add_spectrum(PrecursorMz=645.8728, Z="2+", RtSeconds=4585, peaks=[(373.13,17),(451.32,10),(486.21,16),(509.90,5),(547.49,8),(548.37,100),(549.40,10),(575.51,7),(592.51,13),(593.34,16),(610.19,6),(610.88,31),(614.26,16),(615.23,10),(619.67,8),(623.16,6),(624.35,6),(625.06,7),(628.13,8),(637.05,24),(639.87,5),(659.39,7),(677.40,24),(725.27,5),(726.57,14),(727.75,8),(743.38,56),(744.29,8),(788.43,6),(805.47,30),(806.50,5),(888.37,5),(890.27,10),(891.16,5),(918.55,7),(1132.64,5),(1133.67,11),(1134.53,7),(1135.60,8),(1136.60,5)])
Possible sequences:
1. VC[Carbamidomethyl]LIQEPK[TMTpro] (99%)
Modified residues: carbamidomethylation on C2 and a TMTpro tag on K8
Theoretical neutral mass: 1289.7338 Da
Precursor mass error: -2.1 ppm
Bond coverage: 5 of 7
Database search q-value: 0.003
Protein match: SURP and G-patch domain-containing protein 2 (SUGP2, Q8IX01)
Observed mass: 1289.731 Da
Interpreted peaks: [(373.13, "b_3"), (451.32, "y_1"), (486.21, "b_4"), (548.37, "y_2"), (549.40, "y_2 isotope"), (614.26, "b_5"), (637.05, "precursor-H2O^2"), (659.39, "y_3-H2O"), (677.40, "y_3"), (725.27, "b_6-H2O"), (743.38, "b_6"), (744.29, "b_6 isotope"), (788.43, "y_4-NH3"), (805.47, "y_4"), (806.50, "y_4 isotope"), (918.55, "y_5")]

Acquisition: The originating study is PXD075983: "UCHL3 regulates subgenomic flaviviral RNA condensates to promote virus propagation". organism=Homo sapiens. Recorded for this sample: strain: HEK293; material: streptavidin pulldown of cell lysate; extract: biotinylated proteins (BASU proximity labelling, streptavidin enrichment); mixed conditions: ZIKV sfRNA-BoxB or control RNA motif, Zika virus or mock infection. Enzymatic digestion was performed using trypsin. Spectra were acquired by CID fragmentation; the instrument was Q Exactive HF. Fragment tolerance: 0.5 m/z.